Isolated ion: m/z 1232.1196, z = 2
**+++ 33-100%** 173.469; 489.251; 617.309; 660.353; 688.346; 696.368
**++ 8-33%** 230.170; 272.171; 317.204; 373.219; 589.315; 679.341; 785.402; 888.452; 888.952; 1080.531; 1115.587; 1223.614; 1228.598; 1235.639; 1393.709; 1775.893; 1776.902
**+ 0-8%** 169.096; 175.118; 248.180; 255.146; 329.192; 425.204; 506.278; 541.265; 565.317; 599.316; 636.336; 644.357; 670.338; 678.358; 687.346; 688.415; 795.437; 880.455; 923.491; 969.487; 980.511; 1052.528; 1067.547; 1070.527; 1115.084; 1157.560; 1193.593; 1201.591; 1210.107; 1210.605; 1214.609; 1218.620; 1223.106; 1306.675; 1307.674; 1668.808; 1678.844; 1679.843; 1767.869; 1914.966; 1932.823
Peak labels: 175.118 (y1), 272.171 (y2), 373.219 (y3), 599.316 (y5), 696.368 (y6), 795.437 (y7), 923.491 (y8), 980.511 (y9), 1067.547 (y10), 1235.639 (y12), 1306.675 (y13), 1393.709 (y14), 1678.844 (y17), 1775.893 (y18), 888.452 (y18++), 317.204 (b1), 489.251 (b3), 617.309 (b4), 688.346 (b5), 785.402 (b6), 969.487 (b8), 1070.527 (b9), 1157.560 (b10), 1228.598 (b11), 1668.808 (b16), 1767.869 (b17), 255.146 (y2-NH3), 678.358 (y6-H2O), 679.341 (y6-NH3), 1218.620 (y12-NH3), 670.338 (b5-H2O), 1052.528 (b9-H2O), 1210.605 (b11-H2O), 589.315 (a4), 660.353 (a5), 1223.106 (precursor-H2O++), 1223.614 (precursor-NH3++), 169.096 (AP internal), 425.204 (PPET internal), 541.265 (PPSTSA internal), 230.170 (whole tag), 888.952 (y18++ M+1), 1307.674 (y13 M+1), 1679.843 (y17 M+1), 1776.902 (y18 M+1)
Best candidate: (+229.16)-SGDQAPPSTSAPASGQVPPETPR (near certain)
Modifications: a TMT 6/10/11-plex tag on the N-terminus; Precursor mass error: +0.2 ppm; Explained intensity: 86%; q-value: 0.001; Species: Chaetomium thermophilum; Order not shown by the fragments: G2-D3, P7-S8, P12-A13, P19-E20

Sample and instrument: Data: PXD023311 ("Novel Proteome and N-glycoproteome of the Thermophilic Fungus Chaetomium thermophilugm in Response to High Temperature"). Organism(s): Thermochaetoides thermophila. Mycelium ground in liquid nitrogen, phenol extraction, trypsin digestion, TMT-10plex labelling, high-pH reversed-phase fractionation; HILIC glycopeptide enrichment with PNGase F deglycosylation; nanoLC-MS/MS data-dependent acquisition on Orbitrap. Experimental condition: strain: CGMCC 3.17990; material: mycelium; medium: CCM medium; time: 3 days growth; temperature: 30, 50 and 55 °C mixed in one TMT set; fraction: 2. The peptides result from digestion with trypsin. Instrument = Q Exactive Plus; fragmentation = HCD.